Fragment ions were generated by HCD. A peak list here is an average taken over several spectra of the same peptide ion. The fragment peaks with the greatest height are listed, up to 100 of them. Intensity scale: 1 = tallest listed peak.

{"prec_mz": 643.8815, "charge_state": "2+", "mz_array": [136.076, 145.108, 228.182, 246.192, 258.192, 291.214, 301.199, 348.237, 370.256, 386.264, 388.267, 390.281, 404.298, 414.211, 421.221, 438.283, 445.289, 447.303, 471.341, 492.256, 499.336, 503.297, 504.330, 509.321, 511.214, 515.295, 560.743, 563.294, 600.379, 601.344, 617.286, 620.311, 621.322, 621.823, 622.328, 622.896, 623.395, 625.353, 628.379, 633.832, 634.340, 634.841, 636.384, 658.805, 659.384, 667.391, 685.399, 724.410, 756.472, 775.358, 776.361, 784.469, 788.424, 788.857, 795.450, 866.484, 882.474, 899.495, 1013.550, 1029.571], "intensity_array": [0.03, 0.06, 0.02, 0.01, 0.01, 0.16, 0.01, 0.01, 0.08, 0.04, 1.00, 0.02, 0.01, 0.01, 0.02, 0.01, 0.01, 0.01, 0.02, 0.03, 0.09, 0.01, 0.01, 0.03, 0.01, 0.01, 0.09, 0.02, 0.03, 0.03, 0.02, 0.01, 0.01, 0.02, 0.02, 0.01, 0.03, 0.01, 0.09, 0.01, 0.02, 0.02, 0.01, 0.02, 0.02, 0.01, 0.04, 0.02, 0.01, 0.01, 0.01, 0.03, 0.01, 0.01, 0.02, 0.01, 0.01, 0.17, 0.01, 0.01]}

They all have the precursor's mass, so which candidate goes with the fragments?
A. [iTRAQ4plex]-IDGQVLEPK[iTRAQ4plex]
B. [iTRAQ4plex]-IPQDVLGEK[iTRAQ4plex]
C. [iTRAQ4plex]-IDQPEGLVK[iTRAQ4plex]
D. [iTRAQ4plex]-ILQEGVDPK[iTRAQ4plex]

The answer is [iTRAQ4plex]-ILQEGVDPK[iTRAQ4plex], option D.

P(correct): 99%
Peak identities:
145.108	cleaved tag
258.192	b1
291.214	y1
370.256	y2-H2O
388.267	y2
471.341	a3
499.336	b3
503.297	y3
600.379	a4
628.379	b4
659.384	y5
667.391	b5-H2O
685.399	b5
756.472	a6
784.469	b6
788.424	y6
882.474	b7-NH3
899.495	b7
1029.571	y8